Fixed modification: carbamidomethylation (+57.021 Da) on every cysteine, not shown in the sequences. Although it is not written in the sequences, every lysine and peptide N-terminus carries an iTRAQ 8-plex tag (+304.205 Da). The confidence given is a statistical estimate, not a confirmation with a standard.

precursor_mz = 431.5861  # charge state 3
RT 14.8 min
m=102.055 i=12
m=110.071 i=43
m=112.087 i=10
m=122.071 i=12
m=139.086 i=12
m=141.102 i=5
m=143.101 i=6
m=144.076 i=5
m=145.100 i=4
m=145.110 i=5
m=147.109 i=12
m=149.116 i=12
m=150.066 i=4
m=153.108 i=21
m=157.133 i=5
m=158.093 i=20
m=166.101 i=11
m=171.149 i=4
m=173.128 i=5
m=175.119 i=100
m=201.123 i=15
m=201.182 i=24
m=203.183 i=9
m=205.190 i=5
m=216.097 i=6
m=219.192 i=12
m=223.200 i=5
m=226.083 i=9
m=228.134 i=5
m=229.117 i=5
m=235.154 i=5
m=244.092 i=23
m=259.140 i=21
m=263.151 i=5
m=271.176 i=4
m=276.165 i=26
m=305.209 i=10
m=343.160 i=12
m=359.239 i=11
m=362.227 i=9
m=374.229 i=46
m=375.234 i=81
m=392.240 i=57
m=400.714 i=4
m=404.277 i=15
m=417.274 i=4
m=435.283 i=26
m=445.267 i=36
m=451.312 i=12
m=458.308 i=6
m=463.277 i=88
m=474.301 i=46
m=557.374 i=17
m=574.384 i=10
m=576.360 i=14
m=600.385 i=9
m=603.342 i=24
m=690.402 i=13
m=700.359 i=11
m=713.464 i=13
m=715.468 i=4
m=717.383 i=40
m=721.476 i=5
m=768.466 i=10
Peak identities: 175.12 is y1 | 276.17 is y2 | 375.23 is y3 | 474.30 is y4 | 603.34 is y5 | 717.38 is y6 | 392.24 is b1 | 463.28 is b2 | 576.36 is b3 | 690.40 is b4 | 158.09 is y1-17 | 259.14 is y2-17 | 700.36 is y6-17 | 445.27 is b2-18 | 435.28 is a2 | 173.13 is VT-28 internal | 201.12 is VT internal | 216.10 is NE-28 internal | 226.08 is NE-18 internal | 228.13 is IN internal | 229.12 is EV internal | 244.09 is NE internal | 343.16 is NEV internal | 102.06 is immonium E | 112.09 is immonium R-17 | 305.21 is cleaved tag
Peptide call: SAINEVVTR - 0.99
Modifications: only the fixed ones
Chemical formula: C48[13C]7H97N16[15N]O18
Error: -2.9 ppm
Share of listed intensity explained: 64%
Backbone bonds with an ion: 8 of 8
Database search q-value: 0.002
Precursor neutral mass: 1291.736 Da

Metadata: Protease for the digest: trypsin. Instrument of acquisition: Q Exactive.